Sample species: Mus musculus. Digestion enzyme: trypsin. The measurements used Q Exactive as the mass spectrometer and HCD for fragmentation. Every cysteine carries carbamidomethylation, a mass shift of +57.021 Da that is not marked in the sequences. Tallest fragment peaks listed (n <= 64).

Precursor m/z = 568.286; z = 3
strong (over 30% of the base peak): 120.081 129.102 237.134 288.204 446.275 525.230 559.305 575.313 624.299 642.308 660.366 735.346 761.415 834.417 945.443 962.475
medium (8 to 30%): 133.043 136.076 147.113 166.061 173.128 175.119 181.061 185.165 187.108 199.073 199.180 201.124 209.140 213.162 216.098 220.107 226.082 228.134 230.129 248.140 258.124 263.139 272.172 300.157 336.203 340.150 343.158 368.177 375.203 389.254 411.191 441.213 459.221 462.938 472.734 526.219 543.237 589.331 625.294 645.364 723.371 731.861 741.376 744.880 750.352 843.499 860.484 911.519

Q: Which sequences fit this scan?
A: QDLADVVQVCEGK[+114.0429]K
Certainty: 0.99
Other contenders: none

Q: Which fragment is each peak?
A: 129.102 -> y1-H2O, 133.043 -> imm C(cam), 147.113 -> y1, 216.098 -> a2, 226.082 -> b2-H2O, 228.134 -> int VQ, 300.157 -> int DLA, 340.150 -> b3-NH3, 368.177 -> y5^2+, 389.254 -> y2, 411.191 -> b4-NH3, 446.275 -> y3, 472.734 -> y7-H2O^2+, 525.230 -> b5-H2O, 526.219 -> b5-NH3, 543.237 -> b5, 575.313 -> y4, 624.299 -> b6-H2O, 625.294 -> b6-NH3, 642.308 -> b6, 723.371 -> b7-H2O, 735.346 -> y5, 741.376 -> b7, 834.417 -> y6, 945.443 -> y7-NH3, 962.475 -> y7

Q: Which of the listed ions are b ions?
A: b5, b6 and b7.

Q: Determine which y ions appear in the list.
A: y1, y2, y3, y4, y5, y6 and y7.

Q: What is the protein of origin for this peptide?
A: Cytoplasmic dynein 1 heavy chain 1 (Dync1h1, Q9JHU4), residues 4427 to 4440.

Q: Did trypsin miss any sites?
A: None.